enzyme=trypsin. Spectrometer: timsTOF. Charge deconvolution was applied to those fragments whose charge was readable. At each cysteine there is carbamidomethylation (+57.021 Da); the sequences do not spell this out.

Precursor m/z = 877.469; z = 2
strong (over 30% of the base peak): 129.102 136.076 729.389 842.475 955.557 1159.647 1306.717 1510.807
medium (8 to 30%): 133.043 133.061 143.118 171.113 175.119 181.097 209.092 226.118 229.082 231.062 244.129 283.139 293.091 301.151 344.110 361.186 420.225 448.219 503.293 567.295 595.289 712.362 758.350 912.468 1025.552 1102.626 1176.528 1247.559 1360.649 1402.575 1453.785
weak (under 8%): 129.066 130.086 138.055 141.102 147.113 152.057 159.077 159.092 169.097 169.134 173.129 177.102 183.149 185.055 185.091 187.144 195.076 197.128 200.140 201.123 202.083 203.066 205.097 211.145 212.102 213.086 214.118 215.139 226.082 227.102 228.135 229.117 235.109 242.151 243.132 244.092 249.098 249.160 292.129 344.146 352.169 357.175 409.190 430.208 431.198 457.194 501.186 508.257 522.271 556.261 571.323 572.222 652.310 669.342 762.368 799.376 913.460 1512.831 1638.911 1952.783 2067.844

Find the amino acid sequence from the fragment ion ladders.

The precursor, m/z 877.469 with charge state 2+, has neutral mass 1752.923 Da.

Stepping through the y ions from the C-terminus, beginning from water plus a proton (19.018):
y1 175.119: +156.101 = R
y? 503.293: +328.174 = a gap that this step does not resolve
y? 729.389: +226.096 = a gap that could be E + P
y? 842.475: +113.086 = L/I
y? 955.557: +113.082 = L/I
y? 1102.626: +147.069 = F
y? 1159.647: +57.021 = G
y? 1306.717: +147.070 = F
y? 1453.785: +147.068 = F
y? 1510.807: +57.022 = G
y? 1638.911: +128.104 = K
The gap from the last y ion to the whole peptide (MH+) is 115.02, which corresponds to D

b ladder, starting at 1.007 for a proton, read from the N-terminus:
b2 244.129: +243.122 = a gap that could be D + K, or R + S
b3 301.151: +57.022 = G
b4 448.219: +147.068 = F
b5 595.289: +147.070 = F
b6 652.310: +57.021 = G
b7 799.376: +147.066 = F
b8 912.468: +113.092 = L/I
b9 1025.552: +113.084 = L/I

Sequence with mass gaps: DKGFFGFLL{226.096}{328.174}R. Read L as L or I.

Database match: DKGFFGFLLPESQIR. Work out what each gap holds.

PE weighs 226.095, for the gap of 226.096.
SQI weighs 328.175, for the gap of 328.174.
Calculated mass 1752.920 Da; observed 1752.923 Da.

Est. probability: 99%
Peak identities: 175.119 is y1; 503.293 is y4; 729.389 is y6; 842.475 is y7; 955.557 is y8; 1102.626 is y9; 1159.647 is y10; 1306.717 is y11; 1453.785 is y12; 1510.807 is y13; 1638.911 is y14; 244.129 is b2; 301.151 is b3; 448.219 is b4; 595.289 is b5; 652.310 is b6; 799.376 is b7; 912.468 is b8; 1025.552 is b9; 712.362 is y6-17; 571.323 is y10-18^2; 226.118 is b2-18; 227.102 is b2-17; 283.139 is b3-18; 430.208 is b4-18; 420.225 is a4; 567.295 is a5; 177.102 is GF-28 internal; 183.149 is LP-28 internal; 205.097 is GF internal; 211.145 is LP internal; 242.151 is QI internal; 352.169 is GFF internal; 409.190 is GFFG internal